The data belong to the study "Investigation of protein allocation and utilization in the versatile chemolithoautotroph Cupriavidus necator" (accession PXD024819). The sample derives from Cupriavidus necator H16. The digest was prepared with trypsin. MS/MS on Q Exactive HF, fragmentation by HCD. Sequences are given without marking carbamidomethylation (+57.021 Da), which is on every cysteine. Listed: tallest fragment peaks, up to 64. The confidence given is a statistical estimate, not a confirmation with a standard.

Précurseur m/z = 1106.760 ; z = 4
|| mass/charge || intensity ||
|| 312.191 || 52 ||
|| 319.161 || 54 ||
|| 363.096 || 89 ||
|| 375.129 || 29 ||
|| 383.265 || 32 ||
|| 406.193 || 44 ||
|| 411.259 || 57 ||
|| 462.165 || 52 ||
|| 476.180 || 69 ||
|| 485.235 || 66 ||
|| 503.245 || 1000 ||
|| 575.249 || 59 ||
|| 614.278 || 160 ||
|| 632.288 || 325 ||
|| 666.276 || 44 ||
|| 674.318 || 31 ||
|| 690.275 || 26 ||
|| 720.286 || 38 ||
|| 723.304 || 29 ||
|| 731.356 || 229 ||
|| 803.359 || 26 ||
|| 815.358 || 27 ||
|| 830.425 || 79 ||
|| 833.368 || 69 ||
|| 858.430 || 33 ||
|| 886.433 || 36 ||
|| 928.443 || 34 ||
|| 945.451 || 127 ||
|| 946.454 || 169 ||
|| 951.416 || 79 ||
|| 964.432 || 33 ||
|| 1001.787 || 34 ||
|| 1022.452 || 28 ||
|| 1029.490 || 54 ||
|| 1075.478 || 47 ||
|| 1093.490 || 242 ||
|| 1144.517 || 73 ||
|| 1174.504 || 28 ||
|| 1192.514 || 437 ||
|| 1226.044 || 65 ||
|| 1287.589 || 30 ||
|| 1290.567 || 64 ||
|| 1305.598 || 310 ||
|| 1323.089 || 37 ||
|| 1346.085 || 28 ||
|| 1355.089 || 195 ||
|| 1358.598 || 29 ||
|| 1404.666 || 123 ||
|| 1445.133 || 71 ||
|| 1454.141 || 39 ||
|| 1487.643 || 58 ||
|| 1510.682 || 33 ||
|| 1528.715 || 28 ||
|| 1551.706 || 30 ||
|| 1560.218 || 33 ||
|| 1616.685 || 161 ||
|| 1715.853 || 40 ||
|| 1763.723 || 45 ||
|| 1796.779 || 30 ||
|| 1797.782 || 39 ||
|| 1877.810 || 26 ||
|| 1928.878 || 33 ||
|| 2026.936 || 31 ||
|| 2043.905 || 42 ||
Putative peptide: GIEASDM[Oxidation]LLM[Oxidation]PDSNTAHIDPFYEEPTLVLSCDVVEPSDGK, probability 0.99
Mods: oxidation on M7 and oxidation on M10
Theoretical neutral mass: 4423.0070 Da
Backbone bonds with an ion: 21 of 39
Protein's organism: Cupriavidus necator
Measured neutral mass: 4423.011 Da
Order taken from the database: G1-M7, P11-I18, P20-F21, P25-T26, S30-C31, D38-K40
Assignments: int(PTL) 312.19, y3 319.16, int(SCD) 363.10, y4 406.19, int(PTLV) 411.26, int(SCDV) 462.17, int(LSCD) 476.18, y5-H2O 485.24, y5 503.25, y6-H2O 614.28, y6 632.29, int(PFYEE) 666.28, b7 720.29, y7 731.36, b8-H2O 815.36, y8 830.43, b8 833.37, y16++ 858.43, b9-H2O 928.44, y9 945.45, b9 946.45, b19++ 1022.45, b10-CH4SO 1029.49, b10-H2O 1075.48, b10 1093.49, b21++ 1144.52, y11-H2O 1174.50, y11 1192.51, b22++ 1226.04, y12-H2O 1287.59, b23++ 1290.57, y12 1305.60, b24-H2O++ 1346.09, b24++ 1355.09, y13 1404.67, b26-H2O++ 1445.13, b26++ 1454.14, b27++ 1510.68, b28-NH3++ 1551.71, b28++ 1560.22, y16 1715.85, b18 1928.88, b19 2043.91